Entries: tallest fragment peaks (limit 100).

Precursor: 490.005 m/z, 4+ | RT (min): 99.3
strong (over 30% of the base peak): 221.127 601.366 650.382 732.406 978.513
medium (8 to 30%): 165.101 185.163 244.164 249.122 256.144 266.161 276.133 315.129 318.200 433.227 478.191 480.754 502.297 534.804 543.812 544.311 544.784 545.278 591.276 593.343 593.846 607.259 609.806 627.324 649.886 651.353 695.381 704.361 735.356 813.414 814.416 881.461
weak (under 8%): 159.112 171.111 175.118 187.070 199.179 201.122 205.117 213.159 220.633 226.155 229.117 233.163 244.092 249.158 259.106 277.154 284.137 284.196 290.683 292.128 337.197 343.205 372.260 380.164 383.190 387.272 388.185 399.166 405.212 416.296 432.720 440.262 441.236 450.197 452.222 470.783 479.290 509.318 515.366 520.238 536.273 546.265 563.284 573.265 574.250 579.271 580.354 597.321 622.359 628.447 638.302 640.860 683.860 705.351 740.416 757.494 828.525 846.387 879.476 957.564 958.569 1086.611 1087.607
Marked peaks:
mz,ion
244.164,y2
372.260,y3
509.318,y4
580.354,y5
290.683,y5^2
695.381,y6
881.461,y7
441.236,y7^2
978.513,y8
627.324,y10^2
683.860,y11^2
187.070,b2
315.129,b3
478.191,b4
591.276,b5
704.361,b6
226.155,y2-18
432.720,y7-17^2
480.754,y8-18^2
544.784,y9-18^2
545.278,y9-17^2
573.265,b5-18
574.250,b5-17
450.197,a4
563.284,a5
337.197,int AHK
399.166,int PWD
405.212,int QYL
452.222,int DAHK
502.297,int LIFQ
520.238,int DQYL
607.259,int PWDAH
735.356,int PWDAHK
Shortlist:
  ADQYLIFQPWDAHKPK | firm, 99%
Molecular formula: C93H133N23O24 | Explained intensity: 35% | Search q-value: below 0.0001 | Neutral mass: 1955.991 Da | Residues the ladder does not order: A1-D2, F7-Q8, P15-K16
Looks chimeric with: AVIVEEAELVIKR (3+), giving b2 171.111, y1 175.118, b3 284.196, y3 416.296, y4 515.366, y5 628.447, y6 757.494, y7 828.525, y8 957.564, y9 1086.611

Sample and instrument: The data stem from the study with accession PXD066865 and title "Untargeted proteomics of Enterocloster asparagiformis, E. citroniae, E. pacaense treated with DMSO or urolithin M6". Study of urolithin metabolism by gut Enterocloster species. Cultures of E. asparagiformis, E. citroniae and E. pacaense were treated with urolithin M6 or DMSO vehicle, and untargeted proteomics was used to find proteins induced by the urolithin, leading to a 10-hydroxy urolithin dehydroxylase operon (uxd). Anaerobic cultures treated 4 h with 50 µM urolithin M6 or DMSO; cells pelleted, PBS-washed, sonicated in Tris/NaCl lysis buffer with protease inhibitors; soluble proteins analysed by untargeted LC-MS/MS on an Orbitrap Fusion. Experimental condition: material: cell lysate; treatment: vehicle (DMSO); time: 4 h. Protease: trypsin. Instrument used: Orbitrap Fusion.